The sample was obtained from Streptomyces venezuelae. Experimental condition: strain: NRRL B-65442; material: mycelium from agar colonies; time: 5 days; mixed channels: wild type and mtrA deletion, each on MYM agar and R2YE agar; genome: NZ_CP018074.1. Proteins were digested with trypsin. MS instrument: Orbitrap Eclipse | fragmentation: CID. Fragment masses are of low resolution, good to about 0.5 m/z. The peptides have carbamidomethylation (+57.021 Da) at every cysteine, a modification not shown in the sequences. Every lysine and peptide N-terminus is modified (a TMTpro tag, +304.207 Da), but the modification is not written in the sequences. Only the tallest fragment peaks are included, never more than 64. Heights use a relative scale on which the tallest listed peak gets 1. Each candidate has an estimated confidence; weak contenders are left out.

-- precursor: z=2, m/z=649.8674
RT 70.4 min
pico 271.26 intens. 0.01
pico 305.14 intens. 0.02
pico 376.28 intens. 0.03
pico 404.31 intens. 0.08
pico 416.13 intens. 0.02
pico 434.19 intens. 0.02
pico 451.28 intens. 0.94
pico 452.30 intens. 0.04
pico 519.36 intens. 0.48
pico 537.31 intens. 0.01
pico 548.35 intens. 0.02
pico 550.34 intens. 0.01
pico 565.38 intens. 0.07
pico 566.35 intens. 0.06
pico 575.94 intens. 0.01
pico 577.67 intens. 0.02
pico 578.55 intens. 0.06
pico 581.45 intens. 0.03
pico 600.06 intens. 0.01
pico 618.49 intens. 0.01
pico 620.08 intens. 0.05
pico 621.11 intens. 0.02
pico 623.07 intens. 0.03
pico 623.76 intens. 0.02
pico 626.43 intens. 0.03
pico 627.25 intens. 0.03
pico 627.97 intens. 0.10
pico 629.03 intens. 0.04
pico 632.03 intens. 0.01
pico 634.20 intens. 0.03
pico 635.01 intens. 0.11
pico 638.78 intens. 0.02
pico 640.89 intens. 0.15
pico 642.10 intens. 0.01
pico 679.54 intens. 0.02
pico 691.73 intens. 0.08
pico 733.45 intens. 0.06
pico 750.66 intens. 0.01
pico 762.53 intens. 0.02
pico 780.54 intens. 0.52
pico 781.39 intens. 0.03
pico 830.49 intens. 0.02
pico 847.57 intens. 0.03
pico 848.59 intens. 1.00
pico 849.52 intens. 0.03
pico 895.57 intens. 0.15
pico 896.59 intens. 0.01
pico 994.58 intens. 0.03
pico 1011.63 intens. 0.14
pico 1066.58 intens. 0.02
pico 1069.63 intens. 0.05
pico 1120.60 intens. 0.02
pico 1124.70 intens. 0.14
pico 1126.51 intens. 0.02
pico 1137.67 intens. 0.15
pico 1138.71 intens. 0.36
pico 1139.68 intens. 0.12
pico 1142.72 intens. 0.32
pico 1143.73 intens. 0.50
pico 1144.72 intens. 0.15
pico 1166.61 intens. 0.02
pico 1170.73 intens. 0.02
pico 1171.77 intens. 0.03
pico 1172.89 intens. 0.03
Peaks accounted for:
ion	m/z
y3 +YLR	451.28
y6 +TLD	780.54
y7 +D	895.57
b1 +V	404.31
b2 +D	519.36
b4 +TL	733.45
b5 +D	848.59
b6 +Y	1011.63
b7 +L	1124.70
y3-NH3	434.19
y4-H2O	548.35
b6-NH3	994.58
a1	376.28
parent-H2O^2	640.89
y3+i	452.30
y6+i	781.39
b5+i	849.52
y7+i	896.59
Best candidate: VDTLDYLR
Probability: 99%
PTMs: only the fixed ones
Monoisotopic mass: 1297.7203 Da
Bond coverage: 6 of 7
Observed mass: 1297.720 Da